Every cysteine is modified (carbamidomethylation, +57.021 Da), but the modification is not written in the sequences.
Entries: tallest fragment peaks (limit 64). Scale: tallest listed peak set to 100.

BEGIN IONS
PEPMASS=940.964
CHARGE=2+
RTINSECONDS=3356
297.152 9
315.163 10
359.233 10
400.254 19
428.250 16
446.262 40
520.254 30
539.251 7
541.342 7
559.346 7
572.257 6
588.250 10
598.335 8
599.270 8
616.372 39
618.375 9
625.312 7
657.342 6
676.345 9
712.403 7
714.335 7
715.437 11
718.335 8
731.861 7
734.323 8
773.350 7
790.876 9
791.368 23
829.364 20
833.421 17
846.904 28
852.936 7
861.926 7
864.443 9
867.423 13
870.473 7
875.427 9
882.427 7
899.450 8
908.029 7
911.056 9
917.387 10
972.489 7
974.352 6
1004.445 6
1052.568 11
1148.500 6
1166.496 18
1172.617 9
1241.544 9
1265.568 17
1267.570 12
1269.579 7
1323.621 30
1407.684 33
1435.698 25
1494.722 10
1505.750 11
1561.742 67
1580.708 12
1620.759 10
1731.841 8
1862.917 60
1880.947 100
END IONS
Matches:
1. DKPMDELSSYVGISGLGL, 0.90
Modifications: none | Chemical formula: C82H133N19O29S | Monoisotopic mass: 1879.9237 Da | Share of listed intensity explained: 49% | Bond coverage: 8 of 17 | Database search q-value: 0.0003 | Precursor neutral mass: 1879.913 Da | Peptide ends: one end was not made by the enzyme | Order not shown by the fragments: D1-L7, S8-Y10, G15-L16
Assigned peaks: y4 = 359.233, y5 = 446.262, y6 = 559.346, y7 = 616.372, y8 = 715.437, y11 = 1052.568, b7 = 829.364, b10 = 1166.496, b11 = 1265.568, b13 = 1435.698, b13(2+) = 718.335, b16(2+) = 846.904, b17(2+) = 875.427, y5-18 = 428.250, y6-18 = 541.342, b10-18 = 1148.500, b15-18 = 1561.742, b17-18 = 1731.841, a13 = 1407.684, p = 1880.947

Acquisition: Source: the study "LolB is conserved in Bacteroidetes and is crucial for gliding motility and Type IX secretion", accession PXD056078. Material from Flavobacterium johnsoniae was analysed. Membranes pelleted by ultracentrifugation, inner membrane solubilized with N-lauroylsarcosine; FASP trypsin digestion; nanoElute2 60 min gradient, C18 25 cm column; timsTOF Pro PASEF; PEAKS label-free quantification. The sample was digested using trypsin. Instrument = timsTOF Pro.